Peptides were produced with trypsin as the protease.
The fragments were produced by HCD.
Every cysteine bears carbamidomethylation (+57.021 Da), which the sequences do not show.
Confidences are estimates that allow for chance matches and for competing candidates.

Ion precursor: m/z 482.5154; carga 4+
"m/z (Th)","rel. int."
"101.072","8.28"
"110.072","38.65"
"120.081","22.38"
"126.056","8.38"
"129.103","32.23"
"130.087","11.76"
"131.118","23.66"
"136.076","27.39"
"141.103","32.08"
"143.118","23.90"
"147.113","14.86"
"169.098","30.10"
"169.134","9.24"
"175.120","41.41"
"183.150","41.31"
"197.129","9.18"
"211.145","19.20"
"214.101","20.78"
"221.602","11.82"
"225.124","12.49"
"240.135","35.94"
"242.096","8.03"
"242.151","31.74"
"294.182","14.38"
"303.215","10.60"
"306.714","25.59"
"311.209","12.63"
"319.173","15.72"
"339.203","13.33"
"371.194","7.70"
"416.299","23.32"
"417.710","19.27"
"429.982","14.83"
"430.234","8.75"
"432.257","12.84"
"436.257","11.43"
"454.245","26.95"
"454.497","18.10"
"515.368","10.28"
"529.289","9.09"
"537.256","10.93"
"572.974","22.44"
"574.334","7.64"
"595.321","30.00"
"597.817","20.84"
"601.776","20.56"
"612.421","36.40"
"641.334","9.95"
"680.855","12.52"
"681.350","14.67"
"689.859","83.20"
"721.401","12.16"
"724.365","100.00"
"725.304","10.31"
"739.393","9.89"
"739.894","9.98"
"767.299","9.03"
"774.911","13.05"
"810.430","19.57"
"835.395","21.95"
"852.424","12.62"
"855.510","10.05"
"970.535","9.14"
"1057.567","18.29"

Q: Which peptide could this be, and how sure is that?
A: LPPAAVPSHSDNEPVIKR (confidence 0.99)

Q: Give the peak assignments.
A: y_1 175.120, y_2 303.215, y_3 416.299, y_4 515.368, y_5 612.421, y_5(2+) 306.714, y_7 855.510, y_8 970.535, y_9 1057.567, y_9(2+) 529.289, y_10(2+) 597.817, y_11(2+) 641.334, y_12(2+) 689.859, y_13(2+) 739.393, y_14(2+) 774.911, y_15(2+) 810.430, y_16(3+) 572.974, y_16(4+) 429.982, y_17(4+) 454.245, b_2 211.145, y_12-H2O(2+) 680.855, y_12-NH3(2+) 681.350, b_5-H2O 432.257, a_2 183.150, internal PAA 240.135, internal AAV 242.151, internal PAAV 339.203, internal PPAAV 436.257, imm. H 110.072, y_16(4+)+i 430.234, y_17(4+)+i 454.497, y_13(2+)+i 739.894